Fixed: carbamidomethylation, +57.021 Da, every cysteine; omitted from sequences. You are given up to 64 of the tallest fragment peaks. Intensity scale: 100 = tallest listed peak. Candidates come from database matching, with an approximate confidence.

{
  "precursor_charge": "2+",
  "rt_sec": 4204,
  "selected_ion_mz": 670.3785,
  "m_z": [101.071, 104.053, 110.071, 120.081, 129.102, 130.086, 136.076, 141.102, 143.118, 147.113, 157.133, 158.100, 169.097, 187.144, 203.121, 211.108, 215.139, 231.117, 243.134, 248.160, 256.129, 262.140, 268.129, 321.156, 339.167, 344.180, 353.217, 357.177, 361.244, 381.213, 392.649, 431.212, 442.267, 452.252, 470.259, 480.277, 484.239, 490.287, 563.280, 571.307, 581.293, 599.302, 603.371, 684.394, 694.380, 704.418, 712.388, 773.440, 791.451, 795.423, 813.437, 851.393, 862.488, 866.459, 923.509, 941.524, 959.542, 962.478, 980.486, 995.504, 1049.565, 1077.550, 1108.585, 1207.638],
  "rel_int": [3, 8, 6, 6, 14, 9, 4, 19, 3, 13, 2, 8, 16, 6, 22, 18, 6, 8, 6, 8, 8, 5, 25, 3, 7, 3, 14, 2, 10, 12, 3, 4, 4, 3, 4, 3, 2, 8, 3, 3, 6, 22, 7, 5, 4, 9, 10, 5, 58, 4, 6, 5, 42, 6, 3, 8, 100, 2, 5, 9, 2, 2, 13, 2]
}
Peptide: LN[Ammonia-loss]GLPASTLELTK
Confidence: moderate
Also possible: none found
Observed mass: 1338.742 Da
Peaks accounted for:
  959.542 y9
  791.451 y7
  862.488 y8
  268.129 b3
  599.302 int(PASTLE)
  141.102 int(PA-CO)
  211.108 b2
  169.097 int(PA)
  353.217 a4
  129.102 y1-H2O
  147.113 y1
  381.213 b4
  361.244 y3
  130.086 y1-NH3
  704.418 y6
  256.129 int(PAS)
  490.287 y4
  941.524 y9-H2O
  248.160 y2
  603.371 y5
  187.144 int(TL-CO)
  243.134 int(LE)
  215.139 int(TL)
  773.440 y7-H2O
  470.259 int(PASTL)
  431.212 int(STLE)
  480.277 y9++
  344.180 int(TLE)
  962.478 b10-NH3
  357.177 int(PAST)

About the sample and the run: The sample was sourced from Schistosoma mansoni. Experimental condition: material: esophageal fragment; time: adult, 45 days after mouse infection. Cleavage enzyme: trypsin.